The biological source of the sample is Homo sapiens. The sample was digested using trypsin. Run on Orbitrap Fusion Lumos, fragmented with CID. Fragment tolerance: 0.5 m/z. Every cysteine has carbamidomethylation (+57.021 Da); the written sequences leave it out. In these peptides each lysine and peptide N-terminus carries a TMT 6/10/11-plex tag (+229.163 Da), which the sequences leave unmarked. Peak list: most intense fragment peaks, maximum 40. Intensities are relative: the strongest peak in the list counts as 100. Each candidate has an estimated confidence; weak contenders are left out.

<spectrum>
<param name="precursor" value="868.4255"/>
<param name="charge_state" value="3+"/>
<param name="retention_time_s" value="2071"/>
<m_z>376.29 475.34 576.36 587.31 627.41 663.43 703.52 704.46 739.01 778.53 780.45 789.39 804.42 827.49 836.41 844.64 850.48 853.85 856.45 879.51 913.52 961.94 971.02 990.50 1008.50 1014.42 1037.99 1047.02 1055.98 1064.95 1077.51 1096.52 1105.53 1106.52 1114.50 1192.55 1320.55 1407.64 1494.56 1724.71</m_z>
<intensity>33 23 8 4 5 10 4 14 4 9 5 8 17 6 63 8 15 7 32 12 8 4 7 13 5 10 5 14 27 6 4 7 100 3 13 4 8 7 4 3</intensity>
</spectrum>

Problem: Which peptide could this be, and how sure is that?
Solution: LASSDTGESDQSSTETDSTVK [high]

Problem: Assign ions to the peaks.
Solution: 376.29 y1, 475.34 y2, 576.36 y3, 663.43 y4, 703.52 b5, 704.46 b12 2+, 739.01 b13-H2O 2+, 778.53 y5, 789.39 b14-H2O 2+, 804.42 b6, 853.85 b15-H2O 2+, 879.51 y6, 913.52 b16 2+, 961.94 b17-H2O 2+, 971.02 b17 2+, 990.50 b8, 1014.42 b18 2+, 1055.98 b19-H2O 2+, 1064.95 b19 2+, 1077.51 b9, 1105.53 b20-H2O 2+, 1114.50 b20 2+, 1192.55 b10, 1320.55 b11, 1407.64 b12, 1494.56 b13, 1724.71 b15

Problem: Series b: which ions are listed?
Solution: b5, b6, b8, b9, b10, b11, b12, b13, b15, b16, b17, b18, b19 and b20.

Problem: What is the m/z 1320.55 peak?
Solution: The identity of the m/z 1320.55 peak is b11: the first 11 residues (LASSDTGESDQ), charge 1+.